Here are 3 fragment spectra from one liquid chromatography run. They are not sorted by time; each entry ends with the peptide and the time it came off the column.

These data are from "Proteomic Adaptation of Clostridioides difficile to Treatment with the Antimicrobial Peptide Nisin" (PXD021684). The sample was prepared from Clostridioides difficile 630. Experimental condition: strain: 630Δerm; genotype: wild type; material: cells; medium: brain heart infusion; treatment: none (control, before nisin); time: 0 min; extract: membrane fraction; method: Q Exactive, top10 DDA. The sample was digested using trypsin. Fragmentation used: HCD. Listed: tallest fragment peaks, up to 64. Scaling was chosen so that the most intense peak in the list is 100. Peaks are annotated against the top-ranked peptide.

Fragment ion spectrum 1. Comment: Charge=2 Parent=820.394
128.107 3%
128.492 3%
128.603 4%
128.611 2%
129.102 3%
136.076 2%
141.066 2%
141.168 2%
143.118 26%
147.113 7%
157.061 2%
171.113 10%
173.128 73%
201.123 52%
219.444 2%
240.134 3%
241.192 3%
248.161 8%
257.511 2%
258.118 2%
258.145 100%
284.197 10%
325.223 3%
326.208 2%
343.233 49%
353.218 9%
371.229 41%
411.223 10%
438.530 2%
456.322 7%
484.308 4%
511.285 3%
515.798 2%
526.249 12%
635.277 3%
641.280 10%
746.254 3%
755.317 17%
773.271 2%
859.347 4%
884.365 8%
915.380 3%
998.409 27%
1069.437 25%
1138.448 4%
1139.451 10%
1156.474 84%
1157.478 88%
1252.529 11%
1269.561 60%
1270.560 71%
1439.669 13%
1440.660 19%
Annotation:
147.113 → y1 +K
248.161 → y2 +T
411.223 → y3 +Y
526.249 → y4 +D
641.280 → y5 +D
755.317 → y6 +N
884.365 → y7 +E
998.409 → y8 +N
1069.437 → y9 +A
1156.474 → y10 +S
1269.561 → y11 +I
635.277 → y11++
1439.669 → y13 +GI
201.123 → b2 +SI
258.145 → b3 +G
371.229 → b4 +I
484.308 → b5 +I
129.102 → y1-H2O
1138.448 → y10-H2O
1139.451 → y10-NH3
1252.529 → y11-NH3
240.134 → b3-H2O
353.218 → b4-H2O
173.128 → a2
343.233 → a4
143.118 → int. IG-CO
171.113 → int. IG
284.197 → int. IGI
136.076 → Imm-Y
1157.478 → y10 isotope
1270.560 → y11 isotope
1440.660 → y13 isotope
ID: SIGIISANENDDYTK 99%
RT (min): 33.4

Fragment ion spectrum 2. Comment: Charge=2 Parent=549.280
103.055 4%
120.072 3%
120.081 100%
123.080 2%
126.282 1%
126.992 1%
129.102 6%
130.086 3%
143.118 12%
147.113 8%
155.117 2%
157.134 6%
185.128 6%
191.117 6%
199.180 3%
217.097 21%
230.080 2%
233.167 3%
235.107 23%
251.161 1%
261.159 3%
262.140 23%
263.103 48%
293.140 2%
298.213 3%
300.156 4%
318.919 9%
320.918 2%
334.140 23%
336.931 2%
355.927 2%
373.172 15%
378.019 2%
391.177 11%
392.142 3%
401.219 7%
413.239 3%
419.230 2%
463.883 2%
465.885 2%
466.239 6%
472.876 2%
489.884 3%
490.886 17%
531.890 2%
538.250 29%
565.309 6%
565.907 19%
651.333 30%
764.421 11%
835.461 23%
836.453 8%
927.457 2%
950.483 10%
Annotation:
147.113 → y1 +K
262.140 → y2 +D
538.250 → y4 +FE
651.333 → y5 +I
764.421 → y6 +I
835.461 → y7 +A
950.483 → y8 +D
263.103 → b2 +FD
334.140 → b3 +A
129.102 → y1-H2O
130.086 → y1-NH3
373.172 → y3-H2O
235.107 → a2
157.134 → int. AI-CO
185.128 → int. AI
233.167 → int. IF-CO
261.159 → int. IF
298.213 → int. AII
300.156 → int. DAI
392.142 → int. FED
413.239 → int. DAII
120.081 → Imm-F
ID: FDAIIFEDK 99%
RT (min): 50.1

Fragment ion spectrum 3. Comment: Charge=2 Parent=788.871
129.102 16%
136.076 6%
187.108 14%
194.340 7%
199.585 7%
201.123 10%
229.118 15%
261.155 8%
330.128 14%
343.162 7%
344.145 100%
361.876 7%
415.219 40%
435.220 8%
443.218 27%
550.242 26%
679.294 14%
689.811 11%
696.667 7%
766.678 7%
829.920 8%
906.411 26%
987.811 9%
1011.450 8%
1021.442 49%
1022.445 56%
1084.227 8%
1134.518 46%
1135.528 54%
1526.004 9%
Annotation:
261.155 → y2 +NK
435.220 → y4 +SS
550.242 → y5 +D
679.294 → y6 +E
906.411 → y8 +NL
1021.442 → y9 +D
1134.518 → y10 +I
229.118 → b2 +LD
344.145 → b3 +D
443.218 → b4 +V
129.102 → y1-H2O
201.123 → a2
415.219 → a4
330.128 → int. DDV
343.162 → int. IDN
1022.445 → y9 isotope
1135.528 → y10 isotope
ID: LDDVIDNLEDSSNK 99%
RT (min): 43.8